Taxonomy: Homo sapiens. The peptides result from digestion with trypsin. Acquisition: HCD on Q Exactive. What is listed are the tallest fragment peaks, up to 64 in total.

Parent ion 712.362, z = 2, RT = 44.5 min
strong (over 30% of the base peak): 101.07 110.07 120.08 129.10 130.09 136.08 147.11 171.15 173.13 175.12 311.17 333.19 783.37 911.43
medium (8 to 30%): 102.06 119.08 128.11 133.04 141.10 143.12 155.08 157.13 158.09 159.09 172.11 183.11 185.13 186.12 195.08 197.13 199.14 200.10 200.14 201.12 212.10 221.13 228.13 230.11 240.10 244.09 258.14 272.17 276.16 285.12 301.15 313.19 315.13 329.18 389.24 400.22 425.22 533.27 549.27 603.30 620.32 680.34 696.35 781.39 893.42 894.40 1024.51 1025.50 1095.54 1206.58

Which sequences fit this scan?
#1 VTQAIQSFC[Carbamidomethyl]LEK - highly likely, 90%

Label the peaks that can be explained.
147.11 y1 | 276.16 y2 | 389.24 y3 | 549.27 y4 | 696.35 y5 | 783.37 y6 | 911.43 y7 | 1024.51 y8 | 1095.54 y9 | 201.12 b2 | 329.18 b3 | 400.22 b4 | 129.10 y1-H2O | 130.09 y1-NH3 | 258.14 y2-H2O | 893.42 y7-H2O | 894.40 y7-NH3 | 1206.58 y10-NH3 | 603.30 y10-H2O 2+ | 183.11 b2-H2O | 311.17 b3-H2O | 173.13 a2 | 301.15 internal-TQA | 313.19 internal-QAI | 101.07 immonium Q | 102.06 immonium E | 120.08 immonium F | 133.04 immonium C(cam)

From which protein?
Double-strand break repair protein MRE11 (MRE11, P49959), residues 328 to 339.